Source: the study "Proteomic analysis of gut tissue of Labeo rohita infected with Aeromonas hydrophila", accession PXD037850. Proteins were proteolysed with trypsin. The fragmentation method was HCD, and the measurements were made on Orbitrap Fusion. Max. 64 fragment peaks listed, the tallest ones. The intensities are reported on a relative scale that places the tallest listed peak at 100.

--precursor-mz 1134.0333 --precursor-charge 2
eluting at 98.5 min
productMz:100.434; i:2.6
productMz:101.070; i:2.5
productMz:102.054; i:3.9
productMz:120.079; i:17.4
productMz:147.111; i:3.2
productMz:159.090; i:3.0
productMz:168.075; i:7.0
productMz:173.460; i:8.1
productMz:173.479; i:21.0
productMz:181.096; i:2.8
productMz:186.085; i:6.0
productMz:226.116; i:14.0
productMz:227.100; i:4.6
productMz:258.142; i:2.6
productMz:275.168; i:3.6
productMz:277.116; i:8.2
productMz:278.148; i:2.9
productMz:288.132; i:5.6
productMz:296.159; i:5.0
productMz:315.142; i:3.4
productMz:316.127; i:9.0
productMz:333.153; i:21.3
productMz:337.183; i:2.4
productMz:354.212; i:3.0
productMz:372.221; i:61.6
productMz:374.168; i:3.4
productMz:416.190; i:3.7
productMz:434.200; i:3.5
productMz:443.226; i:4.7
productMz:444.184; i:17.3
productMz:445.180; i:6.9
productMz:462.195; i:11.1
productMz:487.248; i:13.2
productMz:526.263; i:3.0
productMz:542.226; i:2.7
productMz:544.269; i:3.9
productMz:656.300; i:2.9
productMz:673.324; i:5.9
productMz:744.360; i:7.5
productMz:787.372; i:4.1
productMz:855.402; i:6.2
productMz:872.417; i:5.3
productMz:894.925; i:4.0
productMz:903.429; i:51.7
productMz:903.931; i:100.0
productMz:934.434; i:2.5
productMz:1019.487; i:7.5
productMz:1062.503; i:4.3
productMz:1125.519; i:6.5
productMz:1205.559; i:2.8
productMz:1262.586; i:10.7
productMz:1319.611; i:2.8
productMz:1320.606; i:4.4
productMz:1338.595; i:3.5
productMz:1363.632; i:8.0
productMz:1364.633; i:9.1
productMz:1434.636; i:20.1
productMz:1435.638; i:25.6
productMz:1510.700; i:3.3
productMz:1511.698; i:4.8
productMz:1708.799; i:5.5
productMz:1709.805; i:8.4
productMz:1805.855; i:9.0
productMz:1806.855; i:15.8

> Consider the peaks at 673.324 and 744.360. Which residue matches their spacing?
The gap equals 71.036 and corresponds to alanine (A), which has a residue mass of 71.037.

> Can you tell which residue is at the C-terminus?
Lysine, K.

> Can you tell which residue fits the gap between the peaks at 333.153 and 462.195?
Here the gap is 129.042, a match for glutamate (E) with its residue mass of 129.043.

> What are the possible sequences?
QGFEPPTFTGWFQAWDPQK (confidence 99%)

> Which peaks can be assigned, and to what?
[(101.070, "a1"), (102.054, "immonium E"), (120.079, "immonium F"), (147.111, "y1"), (159.090, "immonium W"), (168.075, "b2-H2O"), (186.085, "b2"), (226.116, "internal PQ"), (227.100, "internal EP"), (258.142, "y2-NH3"), (275.168, "y2"), (277.116, "internal FE"), (278.148, "internal PPT-H2O"), (296.159, "internal PPT"), (315.142, "b3-H2O"), (316.127, "b3-NH3"), (333.153, "b3"), (354.212, "y3-H2O"), (372.221, "y3"), (374.168, "internal FEP"), (434.200, "a4"), (443.226, "internal PPTF"), (444.184, "b4-H2O"), (462.195, "b4"), (487.248, "y4"), (542.226, "b5-NH3"), (544.269, "internal PPTFT"), (656.300, "b6"), (673.324, "y5"), (744.360, "y6"), (855.402, "y7-NH3"), (872.417, "y7"), (894.925, "y15-NH3^2"), (903.429, "y15^2"), (903.931, "y15^2 iso1"), (1019.487, "y8"), (1125.519, "parent-NH3^2"), (1205.559, "y9"), (1262.586, "y10"), (1363.632, "y11"), (1364.633, "y11 iso1"), (1510.700, "y12"), (1511.698, "y12 iso1"), (1708.799, "y14"), (1709.805, "y14 iso1"), (1805.855, "y15"), (1806.855, "y15 iso1")]

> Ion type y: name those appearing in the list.
y1, y2, y3, y4, y5, y6, y7, y8, y9, y10, y11, y12, y14 and y15.

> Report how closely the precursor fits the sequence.
From the calculated m/z, 1134.0315, an error of +1.6 ppm follows.

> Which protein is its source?
Villin-1 (ROHU_036546, A0A498N8P2), residues 1342 to 1360 (shared; other genes: 1).

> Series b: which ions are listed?
b2, b3, b4 and b6.